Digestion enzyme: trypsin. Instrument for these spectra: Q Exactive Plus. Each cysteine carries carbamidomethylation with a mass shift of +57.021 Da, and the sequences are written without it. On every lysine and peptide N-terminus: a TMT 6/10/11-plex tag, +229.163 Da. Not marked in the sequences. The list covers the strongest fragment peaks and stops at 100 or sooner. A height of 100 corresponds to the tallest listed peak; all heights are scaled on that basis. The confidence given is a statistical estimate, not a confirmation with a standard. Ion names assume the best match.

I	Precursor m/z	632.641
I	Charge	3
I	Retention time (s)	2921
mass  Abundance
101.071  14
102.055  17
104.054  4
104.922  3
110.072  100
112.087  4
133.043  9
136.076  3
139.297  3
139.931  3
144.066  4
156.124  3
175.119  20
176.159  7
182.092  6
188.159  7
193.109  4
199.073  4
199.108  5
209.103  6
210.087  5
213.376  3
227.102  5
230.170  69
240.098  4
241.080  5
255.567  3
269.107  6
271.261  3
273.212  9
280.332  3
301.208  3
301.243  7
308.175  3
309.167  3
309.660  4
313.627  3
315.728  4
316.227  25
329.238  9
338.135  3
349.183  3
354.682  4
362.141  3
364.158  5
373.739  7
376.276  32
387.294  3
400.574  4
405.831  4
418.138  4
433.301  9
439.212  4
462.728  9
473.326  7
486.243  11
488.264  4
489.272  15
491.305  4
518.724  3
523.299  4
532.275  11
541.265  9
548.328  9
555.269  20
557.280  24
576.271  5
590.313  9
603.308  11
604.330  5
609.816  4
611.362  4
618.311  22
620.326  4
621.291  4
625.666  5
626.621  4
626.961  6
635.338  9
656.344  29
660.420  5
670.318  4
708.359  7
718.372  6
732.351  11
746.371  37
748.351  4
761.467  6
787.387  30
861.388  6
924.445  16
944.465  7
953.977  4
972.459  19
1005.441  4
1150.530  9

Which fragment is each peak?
[(175.119, "y1 +R"), (349.183, "y3 +SS"), (486.243, "y4 +H"), (557.280, "y5 +A"), (656.344, "y6 +V"), (787.387, "y7 +M"), (924.445, "y8 +H"), (462.728, "y8(2+)"), (1150.530, "y10 +PE"), (329.238, "b1 +V"), (489.272, "b2 +C"), (618.311, "b3 +E"), (746.371, "b4 +Q"), (972.459, "b6 +PE"), (555.269, "b7(2+) +H"), (670.318, "b9(2+) +MV"), (861.388, "b13(2+)"), (301.243, "a1"), (590.313, "a3"), (718.372, "a4"), (944.465, "a6"), (626.961, "precursor-NH3(3+)"), (199.108, "internal PE-CO"), (209.103, "internal AH"), (227.102, "internal PE"), (269.107, "internal HM"), (418.138, "internal CEQ"), (439.212, "internal HMVA"), (101.071, "Imm-Q"), (102.055, "Imm-E"), (104.054, "Imm-M"), (110.072, "Imm-H"), (112.087, "Imm-R-NH3"), (133.043, "Imm-C(cam)"), (230.170, "cleaved tag")]

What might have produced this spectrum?
VCEQPEHMVAHSSR - 99%

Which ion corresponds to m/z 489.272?
The signal at m/z 489.272 is annotated b2: the first 2 residues (VC), charge 1+.

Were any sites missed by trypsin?
Missed sites: 0.

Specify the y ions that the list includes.
y1, y3, y4, y5, y6, y7, y8 and y10.

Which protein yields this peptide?
Alpha-2-macroglobulin (A2M, A0A8C0PDB0), residues 690 to 703.